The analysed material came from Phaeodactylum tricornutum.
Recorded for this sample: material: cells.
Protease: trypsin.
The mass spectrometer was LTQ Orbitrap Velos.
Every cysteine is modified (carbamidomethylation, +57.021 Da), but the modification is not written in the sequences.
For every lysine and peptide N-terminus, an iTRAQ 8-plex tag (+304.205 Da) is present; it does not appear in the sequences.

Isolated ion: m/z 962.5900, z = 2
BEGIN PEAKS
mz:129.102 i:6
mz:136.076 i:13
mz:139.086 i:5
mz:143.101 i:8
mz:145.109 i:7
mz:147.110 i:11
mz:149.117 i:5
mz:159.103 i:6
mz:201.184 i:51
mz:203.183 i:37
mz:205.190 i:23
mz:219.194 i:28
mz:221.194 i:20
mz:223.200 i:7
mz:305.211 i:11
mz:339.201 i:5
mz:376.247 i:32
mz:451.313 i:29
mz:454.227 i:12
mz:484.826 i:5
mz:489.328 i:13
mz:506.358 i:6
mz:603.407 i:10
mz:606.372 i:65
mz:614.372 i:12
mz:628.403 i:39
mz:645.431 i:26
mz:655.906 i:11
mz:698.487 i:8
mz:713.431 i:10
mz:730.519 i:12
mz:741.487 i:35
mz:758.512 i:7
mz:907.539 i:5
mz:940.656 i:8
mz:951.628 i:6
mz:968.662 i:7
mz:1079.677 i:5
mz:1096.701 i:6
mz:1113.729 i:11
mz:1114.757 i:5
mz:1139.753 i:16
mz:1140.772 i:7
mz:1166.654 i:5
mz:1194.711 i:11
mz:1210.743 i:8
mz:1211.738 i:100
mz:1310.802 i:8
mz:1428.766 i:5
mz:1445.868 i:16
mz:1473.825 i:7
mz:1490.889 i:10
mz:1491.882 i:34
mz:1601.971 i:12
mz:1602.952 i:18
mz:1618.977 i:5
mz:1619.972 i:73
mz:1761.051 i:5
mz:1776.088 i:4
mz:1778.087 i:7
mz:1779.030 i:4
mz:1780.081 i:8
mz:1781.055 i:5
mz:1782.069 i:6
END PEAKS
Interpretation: ALRLPLQDVYK
Estimated confidence: 0.99
Monoisotopic mass: 1923.1767 Da | Share of listed intensity explained: 49% | Organism: Phaeodactylum tricornutum | Observed mass: 1923.165 Da | Order taken from the database: P5-L6
Labelled peaks:
1211.738,b8
606.372,b8²⁺
628.403,b3-NH3
741.487,b4-NH3
376.247,b1
451.313,y1
645.431,b3
136.076,immonium Y
489.328,b2
730.519,a4
614.372,y2
454.227,internal PLQD
655.906,b9²⁺
305.211,tag ion
1194.711,b8-NH3
713.431,y3
940.656,a6
1310.802,b9
968.662,b6
758.512,b4
951.628,b6-NH3
1096.701,b7
339.201,internal PLQ
1079.677,b7-NH3
1166.654,y7
484.826,b6²⁺